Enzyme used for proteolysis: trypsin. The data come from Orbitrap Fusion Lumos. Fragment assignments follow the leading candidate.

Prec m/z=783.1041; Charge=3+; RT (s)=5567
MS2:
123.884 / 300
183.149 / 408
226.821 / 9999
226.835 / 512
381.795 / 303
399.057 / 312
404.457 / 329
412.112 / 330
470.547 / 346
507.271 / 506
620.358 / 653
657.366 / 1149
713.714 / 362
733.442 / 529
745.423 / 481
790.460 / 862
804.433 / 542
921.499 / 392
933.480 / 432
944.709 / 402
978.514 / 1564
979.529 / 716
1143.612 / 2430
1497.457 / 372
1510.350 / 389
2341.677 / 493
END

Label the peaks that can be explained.
  657.37 y6
  804.43 y7 +F
  933.48 y8 +E
  1143.61 y10 +PL
  507.27 b2 +(tmtpro)-SN(deam)
  620.36 b3 +L
  733.44 b4 +I
  790.46 b5 +G
  921.50 b6 +M
  978.51 b7 +G

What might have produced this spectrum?
* (tmtpro)-SN(deam)LIGMGILPLEFPQGVTR (0.98)

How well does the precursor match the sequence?
Error in ppm: -1.6 (calculated m/z 783.1053).

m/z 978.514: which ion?
m/z 978.514 = b7; the first 7 residues (SNLIGMG), charge 1+.

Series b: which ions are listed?
b2, b3, b4, b5, b6 and b7.

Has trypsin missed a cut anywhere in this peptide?
The peptide contains none.